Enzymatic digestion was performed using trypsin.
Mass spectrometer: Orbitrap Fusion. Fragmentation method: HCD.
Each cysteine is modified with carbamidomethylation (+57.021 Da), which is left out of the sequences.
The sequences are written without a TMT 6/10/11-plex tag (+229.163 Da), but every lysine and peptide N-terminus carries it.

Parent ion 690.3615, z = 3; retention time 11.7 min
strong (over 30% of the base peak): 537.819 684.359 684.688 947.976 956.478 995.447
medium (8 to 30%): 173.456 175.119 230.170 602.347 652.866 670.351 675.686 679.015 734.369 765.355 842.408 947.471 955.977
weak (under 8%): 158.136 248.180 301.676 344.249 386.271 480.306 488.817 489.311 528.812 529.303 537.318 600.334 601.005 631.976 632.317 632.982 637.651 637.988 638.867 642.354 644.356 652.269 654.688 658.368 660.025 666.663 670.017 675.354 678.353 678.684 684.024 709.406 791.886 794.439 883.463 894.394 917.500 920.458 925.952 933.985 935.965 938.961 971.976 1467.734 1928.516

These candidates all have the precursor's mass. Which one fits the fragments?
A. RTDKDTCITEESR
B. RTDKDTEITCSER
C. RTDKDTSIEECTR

Answer: B, RTDKDTEITCSER.

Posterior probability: 0.99
Peak labels: precursor-NH3³⁺ 684.688 | b5²⁺ 537.819 | y8 995.447 | b12²⁺ 947.976 | precursor-H2O³⁺ 684.359 | y1 175.119 | y10²⁺ 734.369 | b3 602.347 | y12²⁺ 842.408 | intact tag 230.170 | b7²⁺ 652.866 | y6 765.355 | b5-NH3²⁺ 529.303 | b3²⁺ 301.676 | b4²⁺ 480.306 | b11²⁺ 883.463 | y5 652.269 | y7 894.394 | b1 386.271 | b8²⁺ 709.406 | b7-NH3²⁺ 644.356 | y11²⁺ 791.886 | y10 1467.734 | b5-H2O²⁺ 528.812